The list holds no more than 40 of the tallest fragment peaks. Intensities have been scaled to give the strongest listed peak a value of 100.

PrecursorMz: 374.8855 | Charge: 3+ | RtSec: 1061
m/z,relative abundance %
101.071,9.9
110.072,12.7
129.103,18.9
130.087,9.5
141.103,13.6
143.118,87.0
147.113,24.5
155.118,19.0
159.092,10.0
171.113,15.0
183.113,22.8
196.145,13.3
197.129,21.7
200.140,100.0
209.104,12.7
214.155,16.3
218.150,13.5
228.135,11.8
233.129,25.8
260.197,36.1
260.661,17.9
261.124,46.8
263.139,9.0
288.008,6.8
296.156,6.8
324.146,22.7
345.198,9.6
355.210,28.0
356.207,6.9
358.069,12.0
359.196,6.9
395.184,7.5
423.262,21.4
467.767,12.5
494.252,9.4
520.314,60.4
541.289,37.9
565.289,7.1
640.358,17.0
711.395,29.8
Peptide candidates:
* AVQLAVWHAK - secure
Formula: C53H83N15O12; Calculated mass: 1121.6346 Da; Error: +0.1 ppm; Cleavages seen: 7 of 9; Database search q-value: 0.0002; Organism: Vibrio cholerae; Neutral mass: 1121.635 Da; Stretches of unproven order: A1-V2, Q3-L4
Annotated peaks:
* 101.071 = imm. Q
* 110.072 = imm. H
* 129.103 = y1-H2O+
* 130.087 = y1-NH3+
* 143.118 = a2+
* 147.113 = y1+
* 159.092 = imm. W
* 171.113 = b2+
* 200.140 = y2-H2O+
* 218.150 = y2+
* 355.210 = y3+
* 395.184 = int WHA
* 494.252 = int AVWH
* 541.289 = y4+
* 640.358 = y5+
* 711.395 = y6+

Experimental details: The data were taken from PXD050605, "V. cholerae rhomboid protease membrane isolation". Sample from Vibrio cholerae O1 biovar El Tor str. N16961. The sample: strain: N16961; material: membrane fraction; fraction: gel band 10. The proteins were cleaved with trypsin. These spectra were measured on Orbitrap Fusion Lumos.